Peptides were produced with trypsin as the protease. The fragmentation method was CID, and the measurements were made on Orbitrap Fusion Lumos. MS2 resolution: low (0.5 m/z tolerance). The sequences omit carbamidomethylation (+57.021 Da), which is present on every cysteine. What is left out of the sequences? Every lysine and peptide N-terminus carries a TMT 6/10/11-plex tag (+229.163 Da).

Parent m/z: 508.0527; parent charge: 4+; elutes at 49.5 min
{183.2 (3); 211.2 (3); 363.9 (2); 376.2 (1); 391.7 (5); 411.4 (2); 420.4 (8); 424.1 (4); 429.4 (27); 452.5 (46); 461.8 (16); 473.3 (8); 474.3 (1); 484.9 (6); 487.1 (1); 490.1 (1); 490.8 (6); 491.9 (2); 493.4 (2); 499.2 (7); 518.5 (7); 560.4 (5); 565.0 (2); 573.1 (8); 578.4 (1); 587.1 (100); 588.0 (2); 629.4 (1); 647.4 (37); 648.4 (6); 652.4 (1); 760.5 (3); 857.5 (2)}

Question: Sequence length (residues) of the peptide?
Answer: Number of residues: 16.

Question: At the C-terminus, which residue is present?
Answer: Residue: arginine (R).

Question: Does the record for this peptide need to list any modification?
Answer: No modification to report.

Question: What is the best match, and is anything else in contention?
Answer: LVQRPVIHPLSSPSNR (0.99)

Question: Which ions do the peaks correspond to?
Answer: 420.4 -> y8-H2O++ | 429.4 -> y8++ | 461.8 -> b6++ or b10+++ | 473.3 -> y4+ | 474.3 -> y4+ isotope | 518.5 -> b7++ | 560.4 -> y5+ | 587.1 -> b8++ | 647.4 -> y6+ | 648.4 -> y6+ isotope | 760.5 -> y7+ | 857.5 -> y8+

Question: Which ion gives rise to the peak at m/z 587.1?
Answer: That peak, m/z 587.1, is b8++: the first 8 residues (LVQRPVIH), charge 2+.

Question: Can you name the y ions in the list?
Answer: y4, y5, y6, y7 and y8.

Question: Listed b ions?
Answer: b7 and b8.